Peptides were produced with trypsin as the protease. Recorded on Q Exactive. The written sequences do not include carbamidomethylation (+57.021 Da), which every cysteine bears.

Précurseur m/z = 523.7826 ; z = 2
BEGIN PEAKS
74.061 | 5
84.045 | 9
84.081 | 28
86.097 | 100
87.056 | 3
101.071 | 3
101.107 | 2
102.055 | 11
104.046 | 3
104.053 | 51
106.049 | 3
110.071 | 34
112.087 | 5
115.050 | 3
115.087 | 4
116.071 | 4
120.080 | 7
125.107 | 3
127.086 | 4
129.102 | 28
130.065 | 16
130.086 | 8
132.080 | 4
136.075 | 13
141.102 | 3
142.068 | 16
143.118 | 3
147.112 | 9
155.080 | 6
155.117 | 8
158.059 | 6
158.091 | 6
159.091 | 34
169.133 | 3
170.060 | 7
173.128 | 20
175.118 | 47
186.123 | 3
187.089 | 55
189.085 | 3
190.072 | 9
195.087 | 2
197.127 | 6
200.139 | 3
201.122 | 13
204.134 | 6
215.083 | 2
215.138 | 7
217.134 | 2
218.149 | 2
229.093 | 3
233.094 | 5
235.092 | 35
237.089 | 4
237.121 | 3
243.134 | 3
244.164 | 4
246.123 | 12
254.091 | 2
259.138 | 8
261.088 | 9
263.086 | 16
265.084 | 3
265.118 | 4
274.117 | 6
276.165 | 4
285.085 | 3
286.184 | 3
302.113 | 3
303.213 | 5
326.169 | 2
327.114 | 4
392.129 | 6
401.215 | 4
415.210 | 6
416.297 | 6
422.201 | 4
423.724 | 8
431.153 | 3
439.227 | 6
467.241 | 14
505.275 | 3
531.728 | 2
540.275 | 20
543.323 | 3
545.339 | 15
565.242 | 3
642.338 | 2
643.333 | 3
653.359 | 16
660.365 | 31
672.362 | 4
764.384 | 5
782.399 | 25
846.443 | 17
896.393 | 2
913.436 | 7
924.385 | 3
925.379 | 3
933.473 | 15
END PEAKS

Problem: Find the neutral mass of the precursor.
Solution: 1045.551 Da, found by subtracting 1.00728 from the m/z and multiplying the difference by 2.

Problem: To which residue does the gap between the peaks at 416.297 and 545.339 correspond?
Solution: Taking the difference yields 129.042, in agreement with glutamate (E), residue mass 129.043.

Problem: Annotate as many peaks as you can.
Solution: 84.045 = imm E-H2O, 84.081 = imm K-NH3, 86.097 = imm L/I, 101.107 = imm K, 102.055 = imm E, 112.087 = imm R-NH3, 158.091 = y1-NH3, 159.091 = imm W, 173.128 = a2, 175.118 = y1, 201.122 = b2, 286.184 = y2-NH3, 303.213 = y2, 415.210 = y6-NH3 2+, 416.297 = y3, 423.724 = y6 2+, 431.153 = int WDE, 467.241 = y7 2+, 545.339 = y4, 643.333 = y5-NH3, 660.365 = y5, 846.443 = y6, 933.473 = y7

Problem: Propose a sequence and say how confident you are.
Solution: {"LSWDEIKR": "confident"}
Probably co-isolated: MMEITYTR [z=2] - 263.086 = b2, 276.165 = y2, 392.129 = b3, 439.227 = y3, 540.275 = y4, 653.359 = y5, 782.399 = y6, 913.436 = y7